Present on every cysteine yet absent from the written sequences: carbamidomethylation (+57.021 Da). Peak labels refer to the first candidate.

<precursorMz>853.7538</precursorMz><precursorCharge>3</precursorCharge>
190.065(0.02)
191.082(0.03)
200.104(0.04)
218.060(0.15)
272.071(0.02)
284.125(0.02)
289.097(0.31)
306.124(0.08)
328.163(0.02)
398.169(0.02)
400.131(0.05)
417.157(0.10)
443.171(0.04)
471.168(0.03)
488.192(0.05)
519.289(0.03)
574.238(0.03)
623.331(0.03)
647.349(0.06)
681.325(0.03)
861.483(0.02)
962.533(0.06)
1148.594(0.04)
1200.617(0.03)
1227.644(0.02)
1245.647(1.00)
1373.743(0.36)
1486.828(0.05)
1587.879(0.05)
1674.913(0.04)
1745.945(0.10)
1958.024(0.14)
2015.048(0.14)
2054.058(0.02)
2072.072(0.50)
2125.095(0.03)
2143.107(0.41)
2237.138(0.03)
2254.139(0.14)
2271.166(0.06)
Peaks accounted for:
mz,ion
519.289,y5
647.349,y6
861.483,y8
962.533,y9
1148.594,y11
1245.647,y12
623.331,y12++
1373.743,y13
1486.828,y14
1587.879,y15
1674.913,y16
1745.945,y17
1958.024,y19
2015.048,y20
2072.072,y21
2143.107,y22
2271.166,y23
218.060,b2
289.097,b3
417.157,b4
488.192,b5
1227.644,y12-H2O
2054.058,y21-H2O
2125.095,y22-H2O
2254.139,y23-NH3
400.131,b4-NH3
471.168,b5-NH3
190.065,a2
200.104,int AQ
284.125,int PDA
328.163,int GAQA
Possible sequences:
1) CGAQAGGPDASTIKPGETTIQGSVTR: very high
Modifications: only the fixed ones
Theoretical neutral mass: 2558.2395 Da
Explained intensity: 93%
Taxon: Streptomyces rimosus
Stretches of unproven order: C1-G2, P8-D9, G16-E17, T19-I20, G22-R26

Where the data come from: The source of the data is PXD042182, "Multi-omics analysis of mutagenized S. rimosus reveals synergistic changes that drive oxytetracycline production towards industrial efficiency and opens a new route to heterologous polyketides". Sample: Streptomyces rimosus subsp. rimosus. Conditions of this sample: material: cells. Enzyme used for proteolysis: trypsin. The instrument used was Q Exactive HF. Processing: isotope clusters collapsed and converted to charge 1; other peaks left as measured.